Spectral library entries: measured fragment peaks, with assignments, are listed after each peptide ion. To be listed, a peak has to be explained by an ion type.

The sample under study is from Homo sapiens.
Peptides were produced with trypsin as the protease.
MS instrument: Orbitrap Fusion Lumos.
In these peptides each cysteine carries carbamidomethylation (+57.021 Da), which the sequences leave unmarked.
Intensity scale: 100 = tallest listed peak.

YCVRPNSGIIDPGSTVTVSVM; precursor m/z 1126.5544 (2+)
159.111 5 int(VS-CO)
173.127 4 int(TV-CO)
187.106 6 int(VS)
201.122 4 int(TV)
249.124 4 y2
270.143 5 int(STV-H2O)
288.153 3 int(STV)
336.157 3 y3
442.227 6 int(PGSTV)
543.273 4 int(PGSTVT)
579.269 8 b4
638.309 4 b11++
715.342 3 b13++
800.380 6 b15-H2O++
800.879 8 b15-NH3++
850.410 3 b16-NH3++
900.441 5 b17-H2O++
909.448 3 b17++
934.418 4 b8
977.495 5 y10
993.492 3 b19-H2O++
1019.512 5 a9
1047.501 15 b9
1132.593 9 a10
1160.585 36 b10
1275.613 100 b11
1429.682 4 b13
1617.755 4 b15
1688.843 5 a16
1716.835 6 b16
1717.849 7 b16 M+1
Conf.: confident

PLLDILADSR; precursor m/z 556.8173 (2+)
157.133 1 int(LA-CO)
158.092 2 y1-NH3
175.119 9 y1
183.149 97 a2
185.128 2 int(LA)
199.180 5 int(LL-CO)
201.123 3 int(LD-CO)
211.144 64 b2
227.176 3 int(LL)
229.118 4 int(LD)
245.125 4 y2-NH3
262.151 86 y2
300.155 2 int(LAD)
324.228 8 b3
342.202 12 int(LLD)
360.151 2 y3-NH3
377.178 4 y3
413.238 3 int(DILA)
421.242 1 b4-H2O
431.190 3 y4-NH3
439.255 31 b4
448.215 11 y4
455.284 2 int(LLDI)
524.345 5 a5
544.271 2 y5-NH3
552.339 5 b5
561.299 32 y5
665.428 2 b6
674.383 41 y6
772.389 2 y7-NH3
789.409 64 y7
884.485 3 y8-H2O
885.473 3 y8-NH3
902.492 100 y8
1015.575 36 y9
Conf.: confident

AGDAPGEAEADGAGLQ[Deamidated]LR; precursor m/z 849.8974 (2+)
175.119 37 y1
244.092 77 b3
284.124 36 int(DAP)
288.205 19 y2
355.159 23 int(APGE)
412.181 21 b5
692.839 72 y14++
715.414 65 y7
728.352 19 y15++
830.440 24 y8
901.475 62 y9
1030.514 56 y10
1101.555 73 y11
1230.603 24 y12
1287.626 52 y13
1384.675 100 y14
Conf.: fairly confident